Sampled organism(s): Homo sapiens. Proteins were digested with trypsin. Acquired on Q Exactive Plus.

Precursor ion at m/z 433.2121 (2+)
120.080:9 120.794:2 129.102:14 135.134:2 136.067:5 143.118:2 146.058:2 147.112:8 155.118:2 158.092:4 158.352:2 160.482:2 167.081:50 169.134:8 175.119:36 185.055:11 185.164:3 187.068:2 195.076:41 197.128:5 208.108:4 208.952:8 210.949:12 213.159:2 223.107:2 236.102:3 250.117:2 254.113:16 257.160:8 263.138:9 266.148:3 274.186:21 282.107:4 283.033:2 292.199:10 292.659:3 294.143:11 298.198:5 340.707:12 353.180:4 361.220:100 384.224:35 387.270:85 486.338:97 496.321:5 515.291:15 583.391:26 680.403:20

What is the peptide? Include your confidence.
DS[+79.9663]PVIVR (high, 99%)

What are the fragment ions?
y1-NH3 (158.092), int PV-CO (169.134), y1 (175.119), b2-H3PO4 (185.055), int VI-CO (185.164), int PV (197.128), int VI (213.159), y2-NH3 (257.160), y2 (274.186), b3-H3PO4 (282.107), b2 (283.033), y5^2 (292.199), precursor-H3PO4^2 (384.224), y3 (387.270), y4 (486.338), y5 (583.391)

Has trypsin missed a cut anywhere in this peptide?
It has none.

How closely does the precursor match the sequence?
Error in ppm: -1.1 (calculated m/z 433.2126).